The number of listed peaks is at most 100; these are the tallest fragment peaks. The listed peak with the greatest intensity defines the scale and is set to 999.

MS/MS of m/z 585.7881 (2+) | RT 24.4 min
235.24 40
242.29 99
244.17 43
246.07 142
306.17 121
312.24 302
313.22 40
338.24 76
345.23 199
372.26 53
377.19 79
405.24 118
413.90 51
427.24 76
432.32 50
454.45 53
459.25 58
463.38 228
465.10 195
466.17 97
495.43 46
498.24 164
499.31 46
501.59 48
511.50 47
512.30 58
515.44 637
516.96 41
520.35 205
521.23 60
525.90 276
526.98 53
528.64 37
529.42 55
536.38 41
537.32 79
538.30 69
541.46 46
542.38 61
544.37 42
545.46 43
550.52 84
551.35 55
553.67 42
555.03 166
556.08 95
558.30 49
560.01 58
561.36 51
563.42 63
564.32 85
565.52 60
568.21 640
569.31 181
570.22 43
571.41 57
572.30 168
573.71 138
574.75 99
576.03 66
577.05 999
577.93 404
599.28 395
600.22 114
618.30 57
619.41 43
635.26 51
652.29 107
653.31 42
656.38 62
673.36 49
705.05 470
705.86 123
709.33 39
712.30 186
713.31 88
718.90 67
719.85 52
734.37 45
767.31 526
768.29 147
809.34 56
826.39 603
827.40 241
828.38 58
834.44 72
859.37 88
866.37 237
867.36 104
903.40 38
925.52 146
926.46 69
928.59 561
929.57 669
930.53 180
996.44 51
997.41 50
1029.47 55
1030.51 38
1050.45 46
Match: MNVNLTADHR - secure, 99%
Chemical formula: C47H79N17O16S | Intensity explained: 34% | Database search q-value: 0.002 | Species: Chlamydomonas reinhardtii | Measured neutral mass: 1169.562 Da | Peptide ends: one end was not made by the enzyme | Residues the ladder does not order: none
Fragment assignments: 577.05 = precursor-H2O^2+; 826.39 = y7; 599.28 = y5; 312.24 = y2; 827.40 = y7 M+1; 463.38 = y8^2+; 520.35 = y9^2+; 345.23 = b3; 712.30 = y6; 572.30 = b5; 498.24 = y4; 925.52 = y8; 246.07 = b2; 600.22 = y5 M+1; 859.37 = b8; 713.31 = y6 M+1; 427.24 = y3; 926.46 = y8 M+1; 656.38 = b6-NH3; 459.25 = b4; 809.34 = y7-NH3; 996.44 = b9; 673.36 = b6; 499.31 = y4 M+1

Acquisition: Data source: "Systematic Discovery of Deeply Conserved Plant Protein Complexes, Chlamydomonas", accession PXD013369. The sample was sourced from Chlamydomonas reinhardtii. The sample: run type: fraction series; material: whole cells; fraction: 50. Proteolysis was carried out with trypsin. Peptide fragmentation: CID. Fragments were measured at unit resolution, so match them within 0.5 m/z.